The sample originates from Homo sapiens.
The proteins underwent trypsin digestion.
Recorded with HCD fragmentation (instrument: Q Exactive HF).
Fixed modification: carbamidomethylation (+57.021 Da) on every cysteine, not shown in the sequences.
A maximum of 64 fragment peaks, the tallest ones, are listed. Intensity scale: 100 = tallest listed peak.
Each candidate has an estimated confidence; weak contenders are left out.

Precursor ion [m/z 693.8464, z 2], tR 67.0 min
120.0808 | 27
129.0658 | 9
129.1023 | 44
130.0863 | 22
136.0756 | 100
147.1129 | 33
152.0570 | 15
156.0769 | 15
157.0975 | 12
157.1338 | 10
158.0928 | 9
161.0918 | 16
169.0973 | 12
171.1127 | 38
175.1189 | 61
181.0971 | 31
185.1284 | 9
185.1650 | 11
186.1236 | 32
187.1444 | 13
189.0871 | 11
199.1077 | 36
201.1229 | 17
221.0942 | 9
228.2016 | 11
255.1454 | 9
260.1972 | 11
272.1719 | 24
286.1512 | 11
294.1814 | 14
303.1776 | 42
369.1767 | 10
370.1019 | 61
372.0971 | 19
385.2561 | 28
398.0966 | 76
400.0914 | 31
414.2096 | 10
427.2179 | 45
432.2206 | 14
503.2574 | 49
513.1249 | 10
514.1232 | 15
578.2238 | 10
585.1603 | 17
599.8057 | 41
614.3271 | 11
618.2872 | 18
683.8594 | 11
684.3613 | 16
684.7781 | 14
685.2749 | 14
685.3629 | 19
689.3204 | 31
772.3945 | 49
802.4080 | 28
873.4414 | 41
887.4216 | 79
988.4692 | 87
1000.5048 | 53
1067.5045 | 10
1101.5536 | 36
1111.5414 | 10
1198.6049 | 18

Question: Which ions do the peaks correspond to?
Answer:
y(1)-NH3: 158.0928
a(2): 161.0918
y(1): 175.1189
b(2): 189.0871
y(2)-NH3: 255.1454
y(2): 272.1719
b(4)-H2O: 369.1767
y(3): 385.2561
internal PTLD: 427.2179
y(11)(2+): 599.8057
y(5): 614.3271
y(6): 685.3629
y(7): 772.3945
y(9): 1000.5048
y(10): 1101.5536
y(11): 1198.6049

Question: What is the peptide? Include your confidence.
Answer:
* TSPTLDSANDLPR [0.99]

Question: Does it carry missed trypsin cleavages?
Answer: No site was missed.

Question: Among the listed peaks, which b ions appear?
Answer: b2.